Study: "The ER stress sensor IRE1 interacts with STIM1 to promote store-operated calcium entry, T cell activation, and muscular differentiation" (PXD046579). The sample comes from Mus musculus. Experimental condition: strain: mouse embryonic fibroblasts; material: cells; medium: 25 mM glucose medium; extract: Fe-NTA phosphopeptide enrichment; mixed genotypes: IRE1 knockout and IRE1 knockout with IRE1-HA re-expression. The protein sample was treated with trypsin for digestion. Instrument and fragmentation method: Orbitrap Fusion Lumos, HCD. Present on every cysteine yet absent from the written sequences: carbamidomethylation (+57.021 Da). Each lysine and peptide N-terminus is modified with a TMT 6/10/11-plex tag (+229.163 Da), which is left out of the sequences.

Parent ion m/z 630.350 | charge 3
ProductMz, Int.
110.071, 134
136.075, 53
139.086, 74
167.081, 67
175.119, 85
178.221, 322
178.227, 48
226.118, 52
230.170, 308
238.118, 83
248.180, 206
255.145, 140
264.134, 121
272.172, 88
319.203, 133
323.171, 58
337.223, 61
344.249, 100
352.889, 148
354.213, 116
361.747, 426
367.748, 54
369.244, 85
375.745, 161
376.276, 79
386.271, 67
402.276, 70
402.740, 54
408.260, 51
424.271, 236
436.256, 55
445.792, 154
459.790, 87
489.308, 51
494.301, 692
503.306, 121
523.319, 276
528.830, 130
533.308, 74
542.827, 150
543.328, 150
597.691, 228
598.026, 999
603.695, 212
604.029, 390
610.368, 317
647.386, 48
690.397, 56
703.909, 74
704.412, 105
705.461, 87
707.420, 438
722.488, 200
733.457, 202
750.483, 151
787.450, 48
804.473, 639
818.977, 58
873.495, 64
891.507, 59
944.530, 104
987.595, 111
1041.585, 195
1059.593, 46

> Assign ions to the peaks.
175.119 is y1; 226.118 is int(PQ); 230.170 is intact tag; 255.145 is y2-NH3; 272.172 is y2; 319.203 is b4(2+); 323.171 is int(PPQ); 354.213 is y6(2+); 375.745 is b5(2+); 386.271 is b1; 402.740 is y7(2+); 424.271 is b6(2+); 436.256 is int(PPQL); 459.790 is b7(2+); 494.301 is b8-H3PO4(2+); 523.319 is b3-NH3; 533.308 is int(PPPQL); 542.827 is b9-H3PO4(2+); 543.328 is b9-H3PO4(2+)+i; 597.691 is parent-H3PO4(3+); 610.368 is y5; 690.397 is y6-NH3; 703.909 is b12-H3PO4(2+); 704.412 is b12-H3PO4(2+)+i; 707.420 is y6; 722.488 is a5; 733.457 is b5-NH3; 750.483 is b5; 787.450 is y7-NH3; 804.473 is y7; 873.495 is y8-H3PO4; 944.530 is y9-H3PO4; 987.595 is b8-H3PO4; 1041.585 is y10-H3PO4

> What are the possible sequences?
#1 RPGPLPAS[+79.9663]PPPQLPR | 99%

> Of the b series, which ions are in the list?
b1, b4, b5, b6 and b7.

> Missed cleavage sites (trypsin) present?
None.

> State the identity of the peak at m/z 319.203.
What appears at m/z 319.203 is b4(2+), namely the first 4 residues (RPGP), charge 2+.